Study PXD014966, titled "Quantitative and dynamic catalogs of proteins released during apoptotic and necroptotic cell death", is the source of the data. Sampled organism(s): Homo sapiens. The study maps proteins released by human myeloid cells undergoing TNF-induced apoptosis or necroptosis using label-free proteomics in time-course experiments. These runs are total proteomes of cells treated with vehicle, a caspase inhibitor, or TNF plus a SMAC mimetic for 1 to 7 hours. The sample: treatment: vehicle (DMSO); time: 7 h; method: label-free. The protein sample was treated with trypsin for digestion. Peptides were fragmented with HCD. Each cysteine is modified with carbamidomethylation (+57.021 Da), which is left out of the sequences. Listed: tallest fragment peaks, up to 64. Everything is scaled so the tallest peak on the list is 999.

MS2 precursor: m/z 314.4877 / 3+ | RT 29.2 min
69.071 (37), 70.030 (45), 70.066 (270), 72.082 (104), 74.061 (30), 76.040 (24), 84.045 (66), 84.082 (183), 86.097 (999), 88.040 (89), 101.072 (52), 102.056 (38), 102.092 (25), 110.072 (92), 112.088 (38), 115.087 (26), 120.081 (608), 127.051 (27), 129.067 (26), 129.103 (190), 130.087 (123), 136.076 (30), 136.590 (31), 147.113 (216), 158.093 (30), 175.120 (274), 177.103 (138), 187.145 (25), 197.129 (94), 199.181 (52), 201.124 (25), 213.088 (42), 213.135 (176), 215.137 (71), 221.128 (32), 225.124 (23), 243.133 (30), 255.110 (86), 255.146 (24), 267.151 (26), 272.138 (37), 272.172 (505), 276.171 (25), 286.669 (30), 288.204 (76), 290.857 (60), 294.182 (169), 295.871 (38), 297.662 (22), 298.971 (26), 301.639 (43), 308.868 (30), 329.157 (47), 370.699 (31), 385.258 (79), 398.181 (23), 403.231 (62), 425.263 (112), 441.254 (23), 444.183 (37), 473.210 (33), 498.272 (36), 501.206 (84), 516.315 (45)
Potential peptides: {"DRGN(+0.98)GFFK": "98%"}
Calculated monoisotopic mass: 940.4403 Da
Intensity explained: 34%
Bond coverage: 6 of 7
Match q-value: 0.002
Observed mass: 940.441 Da
Labelled peaks: y1^2 74.061, imm K-NH3 84.082, a1 88.040, imm R-NH3 112.088, imm F 120.081, y1-H2O 129.103, y1-NH3 130.087, y1 147.113, y3^2 221.128, b2-NH3 255.110, b2 272.138, y2-H2O 276.171, y2 294.182, b3 329.157, b7^2 398.181, y3 441.254, b4 444.183, a5 473.210, y4 498.272, b5 501.206